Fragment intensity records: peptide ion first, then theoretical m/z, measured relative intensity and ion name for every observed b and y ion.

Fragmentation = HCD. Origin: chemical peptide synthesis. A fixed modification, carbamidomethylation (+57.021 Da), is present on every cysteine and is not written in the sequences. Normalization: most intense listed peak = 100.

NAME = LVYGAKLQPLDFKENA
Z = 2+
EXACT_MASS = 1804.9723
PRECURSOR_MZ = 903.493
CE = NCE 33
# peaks
204.098 7.0 y2
213.160 88.0 b2
333.140 6.0 y3
376.223 8.0 b3
433.245 27.0 b4
461.235 53.0 y4
504.282 31.0 b5
531.267 5.0 y9²⁺
608.304 52.0 y5
632.377 25.0 b6
651.856 7.0 y11²⁺
715.886 7.0 y13²⁺
723.331 19.0 y6
745.461 67.0 b7
797.417 24.0 y14²⁺
801.948 53.0 b14²⁺
858.970 19.0 b15²⁺
873.519 87.0 b8
933.468 100.0 y8
970.572 13.0 b9
1061.526 6.0 y9
1083.656 12.0 b10
1174.610 14.0 y10
1198.683 39.0 b11
1302.705 11.0 y11
1345.751 16.0 b12
1373.742 7.0 y12
1430.764 12.0 y13
1473.846 6.0 b13
1593.827 15.0 y14

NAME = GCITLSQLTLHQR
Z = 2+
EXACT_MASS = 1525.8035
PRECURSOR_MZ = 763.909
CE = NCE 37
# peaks
175.119 18.0 y1
218.059 100.0 b2
303.178 18.0 y2
331.143 18.0 b3
432.191 21.0 b4
440.236 25.0 y3
491.775 4.0 y8²⁺
548.317 2.0 y9²⁺
553.320 20.0 y4
654.368 35.0 y5
655.383 9.0 y11²⁺
767.452 30.0 y6
895.511 27.0 y7
982.543 95.0 y8
1095.627 40.0 y9
1196.675 49.0 y10
1309.759 8.0 y11

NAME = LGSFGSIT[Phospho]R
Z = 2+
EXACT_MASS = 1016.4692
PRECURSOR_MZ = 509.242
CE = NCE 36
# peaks
171.113 80.0 b2
175.119 35.0 y1
258.145 39.0 b3
278.628 1.0 y4²⁺
356.133 2.0 y2
380.673 1.0 y6²⁺
405.213 2.0 b4
556.249 8.0 y4
613.271 39.0 y5
662.351 100.0 b7
760.339 10.0 y6
847.371 8.0 y7
904.392 20.0 y8

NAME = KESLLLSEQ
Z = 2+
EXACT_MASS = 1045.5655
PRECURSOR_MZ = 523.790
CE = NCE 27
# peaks
147.076 100.0 y1
258.145 5.0 b2
276.119 14.0 y2
342.718 2.0 b6²⁺
345.177 2.0 b3
363.151 31.0 y3
386.234 2.0 b7²⁺
458.261 9.0 b4
476.235 18.0 y4
571.345 31.0 b5
589.319 6.0 y5
684.429 50.0 b6
771.461 18.0 b7
900.504 33.0 b8